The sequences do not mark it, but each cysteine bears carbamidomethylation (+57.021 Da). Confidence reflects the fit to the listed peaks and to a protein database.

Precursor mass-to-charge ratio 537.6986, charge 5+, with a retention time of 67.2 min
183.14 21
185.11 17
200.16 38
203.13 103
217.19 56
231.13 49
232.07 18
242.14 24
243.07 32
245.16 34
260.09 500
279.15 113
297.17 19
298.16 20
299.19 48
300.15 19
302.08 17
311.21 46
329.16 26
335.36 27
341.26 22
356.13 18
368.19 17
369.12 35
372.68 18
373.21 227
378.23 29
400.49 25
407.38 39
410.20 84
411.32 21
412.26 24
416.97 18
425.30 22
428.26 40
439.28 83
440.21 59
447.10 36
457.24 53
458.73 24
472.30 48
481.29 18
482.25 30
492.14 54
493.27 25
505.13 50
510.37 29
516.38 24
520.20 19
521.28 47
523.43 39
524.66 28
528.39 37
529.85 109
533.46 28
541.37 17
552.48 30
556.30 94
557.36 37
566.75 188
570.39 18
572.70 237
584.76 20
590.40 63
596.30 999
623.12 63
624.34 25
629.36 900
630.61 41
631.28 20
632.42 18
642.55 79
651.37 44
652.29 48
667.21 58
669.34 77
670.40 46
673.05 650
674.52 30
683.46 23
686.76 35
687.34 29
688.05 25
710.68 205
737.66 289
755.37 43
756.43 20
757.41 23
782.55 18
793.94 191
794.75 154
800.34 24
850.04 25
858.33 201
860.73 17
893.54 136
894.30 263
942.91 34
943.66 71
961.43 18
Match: QSVAAVLMVAQLTQRPVHICHVAR, secure, 99%
Modifications: only the fixed ones | Chemical formula: C116H198N38O31S2 | Calculated mass: 2683.4527 Da | Mass error: +1.5 ppm | Backbone bonds with an ion: 10 of 23 | Protein: Multifunctional protein CAD (Cad, B2RQC6) | Protein positions: 1594-1617 | Species: Mus musculus | Residues the ladder does not order: Q1-A5, T13-H18, I19-C20, H21-R24
Identified fragments: y4 at 482.25, y6 at 755.37, y12++ at 737.66, y13++ at 793.94, y13+++ at 529.85, y14++ at 858.33, y14+++ at 572.70, y15++ at 893.54, y15+++ at 596.30, y16+++ at 629.36, y17+++ at 673.05, y18+++ at 710.68, b5 at 457.24, b6 at 556.30, b7 at 669.34, b8 at 800.34, b5-H2O at 439.28, b6 isotope at 557.36, y6 isotope at 756.43

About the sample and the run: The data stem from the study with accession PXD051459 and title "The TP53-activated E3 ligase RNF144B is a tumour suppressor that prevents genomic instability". The sample derives from Mus musculus. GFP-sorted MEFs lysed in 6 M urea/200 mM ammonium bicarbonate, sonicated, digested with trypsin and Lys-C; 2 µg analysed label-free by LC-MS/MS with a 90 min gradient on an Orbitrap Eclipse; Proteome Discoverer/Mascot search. Experimental condition: material: oncogene-expressing (E1A, HRas G12V) mouse embryonic fibroblasts; genotype: Rnf144b knockdown (shRNA); medium: DMEM with 10% FBS. Protein digestion was performed with trypsin. Acquired on Orbitrap Eclipse with HCD. Fragment masses are of low resolution, good to about 0.5 m/z.